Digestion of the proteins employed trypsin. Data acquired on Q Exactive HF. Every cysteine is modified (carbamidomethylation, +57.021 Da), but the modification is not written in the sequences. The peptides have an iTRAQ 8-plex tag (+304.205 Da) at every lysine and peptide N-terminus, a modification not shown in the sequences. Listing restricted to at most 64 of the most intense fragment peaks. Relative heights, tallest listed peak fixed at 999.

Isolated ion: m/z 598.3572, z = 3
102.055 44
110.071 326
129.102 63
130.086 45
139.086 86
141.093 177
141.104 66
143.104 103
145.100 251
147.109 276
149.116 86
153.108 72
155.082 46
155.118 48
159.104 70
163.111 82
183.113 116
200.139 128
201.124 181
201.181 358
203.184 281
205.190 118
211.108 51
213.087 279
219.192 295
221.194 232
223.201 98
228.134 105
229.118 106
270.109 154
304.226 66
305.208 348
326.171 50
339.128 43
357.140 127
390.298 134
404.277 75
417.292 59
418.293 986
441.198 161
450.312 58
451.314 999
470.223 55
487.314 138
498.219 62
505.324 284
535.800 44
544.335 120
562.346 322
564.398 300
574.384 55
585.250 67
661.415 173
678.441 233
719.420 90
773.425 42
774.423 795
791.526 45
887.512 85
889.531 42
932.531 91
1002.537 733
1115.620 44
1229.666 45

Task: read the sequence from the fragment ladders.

The 3+ precursor ion, m/z 598.3572, has neutral mass 1792.050 Da.

The y ions, taken from the C-terminus, build up from water plus a proton (19.018):
y1 451.314: +432.296 = K(+304.21)
y2 564.398: +113.084 = L/I
y3 678.441: +114.043 = N
y4 791.526: +113.085 = L/I
From the last y ion to the intact peptide (MH+): 1001.53 = a gap of unknown composition

Here is the b series, read from the N-terminus and starting from a proton (1.007):
b1 418.293: +417.286 = L/I with the terminal +304.21
b2 505.324: +87.031 = S
b3 562.346: +57.022 = G
b5 774.423: +212.077 = possibly D + P (order not shown)
b6 887.512: +113.089 = L/I
b7 1002.537: +115.025 = D
b8 1115.620: +113.083 = L/I
b9 1229.666: +114.046 = N
Delta (MH+ - H2O - last b): 545.38 = possibly K(+304.21) + L/I (order not shown)

That gives LSG<gap 212.077>LDLNLK; these steps do not settle the rest. Leu and Ile weigh the same, so both are written L.

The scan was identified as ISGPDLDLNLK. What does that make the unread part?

PD accounts for the 212.077 gap (calc. 212.080).
Its calculated mass is 1792.056 Da, and the precursor gives 1792.050.

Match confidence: secure
Fragment annotation: y1 +K = 451.314, y2 +L = 564.398, y3 +N = 678.441, y4 +L = 791.526, b1 +I = 418.293, b2 +S = 505.324, b3 +G = 562.346, b5 +PD = 774.423, b6 +L = 887.512, b7 +D = 1002.537, b8 +L = 1115.620, b9 +N = 1229.666, y3-NH3 = 661.415, y5-NH3 = 889.531, b2-H2O = 487.314, b3-H2O = 544.335, a1 = 390.298, int GP = 155.082, int LN-CO = 200.139, int DL-CO = 201.124, int PD = 213.087, int LN = 228.134, int DL = 229.118, int GPD = 270.109, int PDL = 326.171, int SGPD = 357.140, int PDLD = 441.198, cleaved tag = 305.208